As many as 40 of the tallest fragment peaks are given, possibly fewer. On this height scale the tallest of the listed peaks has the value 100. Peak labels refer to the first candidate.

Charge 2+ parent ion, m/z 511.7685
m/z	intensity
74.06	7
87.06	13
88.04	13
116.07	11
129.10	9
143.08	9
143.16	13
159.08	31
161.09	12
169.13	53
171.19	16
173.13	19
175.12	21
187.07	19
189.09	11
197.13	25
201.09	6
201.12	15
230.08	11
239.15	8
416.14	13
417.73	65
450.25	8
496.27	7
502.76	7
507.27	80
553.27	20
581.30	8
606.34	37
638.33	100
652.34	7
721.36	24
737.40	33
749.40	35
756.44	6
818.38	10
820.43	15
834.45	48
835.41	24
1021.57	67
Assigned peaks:
74.06: immonium T
161.09: a2
175.12: y1
189.09: b2
417.73: y8 2+
502.76: prec-H2O 2+
581.30: y5
638.33: y6
737.40: y7
834.45: y8
Candidate peptides:
- STPVGSGVYR | 0.99
Mods: none | Chemical formula: C44H71N13O15 | Error: +3.1 ppm | Explained intensity: 33% | Bonds covered: 5 of 9 | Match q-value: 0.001 | Protein match: Splicing factor 1 (SF1, Q15637) | Species: Homo sapiens | Observed mass: 1021.522 Da
Likely co-fragmented peptide: DANDVGFQR, charge 2, m/z 511.24; its peaks: b2 187.07, b4 416.14, y3 450.25, y4 507.27, y5 606.34, y6 721.36, y7 835.41

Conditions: The sample was sourced from Homo sapiens. The study maps the MHC class I immunopeptidome of human melanoma to identify tumor antigens for immunotherapy. HLA class I-bound peptides were immunopurified and sequenced by LC-MS/MS, and the peptides were identified against sample-specific databases built from RNA-sequencing. The deposited runs come from several melanoma samples (cell lines or tumor tissues), each injected once or twice, with no treatment groups. Recorded for this sample: extract: MHC class I immunoprecipitated peptides. Peptides analyzed as is, no protease digest. Recorded on orbitrap.